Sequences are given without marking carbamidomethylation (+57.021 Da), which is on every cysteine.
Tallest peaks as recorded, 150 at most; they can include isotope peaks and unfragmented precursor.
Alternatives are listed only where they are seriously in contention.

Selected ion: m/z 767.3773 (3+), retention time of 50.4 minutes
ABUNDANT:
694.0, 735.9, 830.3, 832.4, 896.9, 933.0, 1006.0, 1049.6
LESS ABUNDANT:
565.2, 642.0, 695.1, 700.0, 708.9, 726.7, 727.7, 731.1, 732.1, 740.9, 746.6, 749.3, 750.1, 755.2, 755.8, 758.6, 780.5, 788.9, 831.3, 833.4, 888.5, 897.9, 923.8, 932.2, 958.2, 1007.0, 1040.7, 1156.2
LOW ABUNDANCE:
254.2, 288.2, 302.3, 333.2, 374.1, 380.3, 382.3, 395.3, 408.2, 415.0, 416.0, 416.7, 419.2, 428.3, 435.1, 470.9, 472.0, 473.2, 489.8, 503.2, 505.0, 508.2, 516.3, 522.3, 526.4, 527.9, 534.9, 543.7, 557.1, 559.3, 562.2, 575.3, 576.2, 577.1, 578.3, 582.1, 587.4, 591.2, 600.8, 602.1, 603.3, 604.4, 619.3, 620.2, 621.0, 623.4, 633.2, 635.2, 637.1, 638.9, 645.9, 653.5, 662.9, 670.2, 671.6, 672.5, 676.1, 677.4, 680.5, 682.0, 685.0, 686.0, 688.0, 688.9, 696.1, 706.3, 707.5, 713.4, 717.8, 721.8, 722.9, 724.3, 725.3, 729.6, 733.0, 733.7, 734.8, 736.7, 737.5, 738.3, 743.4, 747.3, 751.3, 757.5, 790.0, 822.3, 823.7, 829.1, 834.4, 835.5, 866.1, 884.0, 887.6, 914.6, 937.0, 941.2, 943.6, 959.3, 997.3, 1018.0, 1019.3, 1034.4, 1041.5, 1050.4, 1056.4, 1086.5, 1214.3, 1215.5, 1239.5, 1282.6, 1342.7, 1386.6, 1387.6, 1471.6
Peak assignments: 428.3 [y4], 575.3 [y5 +F], 830.3 [y8 +PSA], 958.2 [y9 +Q], 1086.5 [y10 +Q], 1282.6 [y12 +PV], 642.0 [y12++], 708.9 [y13++ +K(+6)], 788.9 [y14++ +C], 832.4 [y15++ +S], 896.9 [y16++ +E], 932.2 [y17++ +A], 1006.0 [y18++ +F], 1049.6 [y19++ +S], 508.2 [b5], 724.3 [b7 +ES], 1342.7 [b12], 735.9 [b13++ +Q], 1040.7 [y19-H2O++], 700.0 [y13-H2O++ or y19+++], 725.3 [b7 M+1], 831.3 [y8 M+1], 959.3 [y9 M+1]
Possible identities:
* TTSFAESCK(+6)PVQQPSAFGSMK(+6) (99%)
Modified residues: a heavy SILAC label on K9 and a heavy SILAC label on K21
Formula: C86[13C]12H154N26O33S2
Calculated mass: 2299.1016 Da
Error: +3.7 ppm
Bonds covered: 13 of 20
Protein match: Glycogen synthase kinase-3 beta (Gsk3b, Q9WV60)
Location: 7-27

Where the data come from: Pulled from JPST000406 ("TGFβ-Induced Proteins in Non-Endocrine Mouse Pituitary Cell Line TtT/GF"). Source organism: Mus musculus. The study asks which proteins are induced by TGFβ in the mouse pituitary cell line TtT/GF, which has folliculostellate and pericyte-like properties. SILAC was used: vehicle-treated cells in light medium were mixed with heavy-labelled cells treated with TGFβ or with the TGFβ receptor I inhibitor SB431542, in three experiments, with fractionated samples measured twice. Conditions of this sample: strain: TtT/GF; material: cultured cells; silac mix: vehicle (light) and SB431542 TGFβ receptor I inhibitor (heavy); fraction: fraction 21. Cleaved with trypsin. Measured on LTQ Orbitrap. MS2 resolution: low (0.5 m/z tolerance).